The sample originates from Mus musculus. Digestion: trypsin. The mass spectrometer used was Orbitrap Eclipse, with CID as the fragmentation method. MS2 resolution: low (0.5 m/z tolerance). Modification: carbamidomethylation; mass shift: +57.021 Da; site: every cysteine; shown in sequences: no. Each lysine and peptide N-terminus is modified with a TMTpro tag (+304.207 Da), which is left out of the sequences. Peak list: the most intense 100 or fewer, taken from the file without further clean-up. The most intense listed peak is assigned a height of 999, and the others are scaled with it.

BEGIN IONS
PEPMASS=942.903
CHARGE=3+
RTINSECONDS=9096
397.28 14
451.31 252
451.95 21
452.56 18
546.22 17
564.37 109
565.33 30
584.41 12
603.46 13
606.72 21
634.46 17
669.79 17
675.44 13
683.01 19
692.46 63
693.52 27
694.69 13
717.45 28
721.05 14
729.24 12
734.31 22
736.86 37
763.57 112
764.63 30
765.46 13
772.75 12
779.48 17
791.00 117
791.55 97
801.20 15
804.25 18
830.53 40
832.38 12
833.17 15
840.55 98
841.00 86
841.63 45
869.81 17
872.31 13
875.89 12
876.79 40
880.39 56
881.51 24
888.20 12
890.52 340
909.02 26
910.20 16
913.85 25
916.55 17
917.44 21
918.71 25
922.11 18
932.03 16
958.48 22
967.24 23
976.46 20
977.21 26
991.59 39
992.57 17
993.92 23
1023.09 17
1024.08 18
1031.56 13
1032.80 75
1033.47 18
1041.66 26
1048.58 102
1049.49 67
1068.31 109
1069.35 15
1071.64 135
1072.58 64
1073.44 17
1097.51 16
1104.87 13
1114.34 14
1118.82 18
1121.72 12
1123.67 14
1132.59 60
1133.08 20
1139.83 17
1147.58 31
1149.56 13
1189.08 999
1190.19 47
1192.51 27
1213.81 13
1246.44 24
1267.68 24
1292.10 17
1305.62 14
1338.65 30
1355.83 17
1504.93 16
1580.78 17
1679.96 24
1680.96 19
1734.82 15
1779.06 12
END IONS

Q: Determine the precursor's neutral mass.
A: That works out to 2825.687 Da: (m/z − 1.00728) × 3.

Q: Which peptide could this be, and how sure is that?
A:
* NGQLIQLPVAEIVVGDIAQIK (confidence 99%)

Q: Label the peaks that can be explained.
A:
1189.08,b20^2+
890.52,b14^2+
451.31,y1
1071.64,b7
791.00,b12^2+
763.57,y4
1068.31,b18^2+
564.37,y2
1048.58,y7
840.55,b13^2+
1032.80,b17^2+
1049.49,y7 isotope
1072.58,b7 isotope
692.46,y3
830.53,b5
991.59,y6
1147.58,y8
1338.65,b10
764.63,y4 isotope
565.33,y2 isotope
717.45,b4
693.52,y3 isotope
918.71,b15^2+
1679.96,b13
1267.68,b9
967.24,b16-18^2+
958.48,b6
1680.96,b13 isotope
992.57,y6 isotope
1779.06,b14

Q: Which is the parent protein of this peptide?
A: Plasma membrane calcium-transporting ATPase 4 (Atp2b4, Q6Q477), residues 195 to 215.

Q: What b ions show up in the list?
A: b4, b5, b6, b7, b9, b10, b12, b13, b14, b15, b17, b18 and b20.

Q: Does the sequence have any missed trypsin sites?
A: No.